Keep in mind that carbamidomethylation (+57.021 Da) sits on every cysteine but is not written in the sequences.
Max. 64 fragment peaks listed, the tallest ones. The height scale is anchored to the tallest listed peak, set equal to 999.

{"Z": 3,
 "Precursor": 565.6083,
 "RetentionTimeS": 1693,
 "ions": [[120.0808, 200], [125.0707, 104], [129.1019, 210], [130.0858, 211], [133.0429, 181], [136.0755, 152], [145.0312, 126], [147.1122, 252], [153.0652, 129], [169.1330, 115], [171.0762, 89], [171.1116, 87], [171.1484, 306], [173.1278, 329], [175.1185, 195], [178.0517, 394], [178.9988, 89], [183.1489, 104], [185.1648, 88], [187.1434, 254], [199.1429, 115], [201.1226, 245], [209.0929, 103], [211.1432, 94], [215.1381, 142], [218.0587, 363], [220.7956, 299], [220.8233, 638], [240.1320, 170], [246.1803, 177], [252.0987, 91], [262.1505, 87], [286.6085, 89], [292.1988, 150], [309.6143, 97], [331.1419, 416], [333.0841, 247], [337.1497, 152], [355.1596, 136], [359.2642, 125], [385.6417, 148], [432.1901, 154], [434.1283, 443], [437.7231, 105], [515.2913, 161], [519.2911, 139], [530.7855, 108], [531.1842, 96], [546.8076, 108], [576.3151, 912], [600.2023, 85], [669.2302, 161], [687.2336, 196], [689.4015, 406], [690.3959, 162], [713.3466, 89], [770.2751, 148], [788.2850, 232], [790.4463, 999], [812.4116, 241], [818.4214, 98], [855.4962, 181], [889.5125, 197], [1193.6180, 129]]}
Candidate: CGDTPSSTVTLGCLVK (prob. 0.99)
PTMs: only the fixed ones | Explained intensity: 54% | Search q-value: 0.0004 | Measured neutral mass: 1693.803 Da | Peptide ends: one end was not made by the enzyme | Stretches of unproven order: C1-G2, S6-T8
Annotation: 129.1019 y1-H2O | 130.0858 y1-NH3 | 133.0429 a1 | 147.1122 y1 | 171.1116 internal LG | 173.1278 internal TV-CO | 187.1434 internal TL-CO | 201.1226 internal TV | 215.1381 internal TL | 218.0587 b2 | 246.1803 y2 | 331.1419 internal LGC | 333.0841 b3 | 359.2642 y3 | 432.1901 internal TLGC | 434.1283 b4 | 519.2911 y4 | 530.7855 y10-NH3++ | 531.1842 b5 | 576.3151 y5 | 600.2023 b6-H2O | 687.2336 b7-H2O | 689.4015 y6 | 788.2850 b8-H2O | 790.4463 y7 | 889.5125 y8

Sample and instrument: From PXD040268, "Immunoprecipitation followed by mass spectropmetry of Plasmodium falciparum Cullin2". The sample material stems from Plasmodium falciparum 3D7. The digesting enzyme was trypsin. MS instrument: Q Exactive HF | fragmentation: HCD.